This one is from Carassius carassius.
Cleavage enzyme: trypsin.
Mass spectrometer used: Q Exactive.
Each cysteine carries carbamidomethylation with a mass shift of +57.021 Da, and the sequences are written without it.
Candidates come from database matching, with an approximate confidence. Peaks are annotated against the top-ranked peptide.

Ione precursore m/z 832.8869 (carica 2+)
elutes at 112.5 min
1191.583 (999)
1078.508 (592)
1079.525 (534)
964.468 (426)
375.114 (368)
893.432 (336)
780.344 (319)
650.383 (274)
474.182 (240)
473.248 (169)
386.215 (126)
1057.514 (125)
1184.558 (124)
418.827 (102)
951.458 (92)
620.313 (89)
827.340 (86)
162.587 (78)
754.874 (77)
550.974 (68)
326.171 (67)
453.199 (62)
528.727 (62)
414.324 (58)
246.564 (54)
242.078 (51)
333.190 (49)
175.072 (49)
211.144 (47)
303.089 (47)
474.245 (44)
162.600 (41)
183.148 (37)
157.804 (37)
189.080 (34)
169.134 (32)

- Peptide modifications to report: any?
  Nope.

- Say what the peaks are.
  175.072 is a2, 242.078 is b3-H2O, 375.114 is b4, 386.215 is y3, 473.248 is y4, 474.182 is b5, 620.313 is y5, 780.344 is y6, 893.432 is y7, 964.468 is y8, 1078.508 is y9, 1191.583 is y10

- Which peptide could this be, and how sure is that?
  DSGDVINALCFSPNR, near certain, 99%

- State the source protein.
  Small ribosomal subunit protein RACK1 (LOC113064457, A0A6P6M2Z8, Carassius auratus), residues 231 to 245.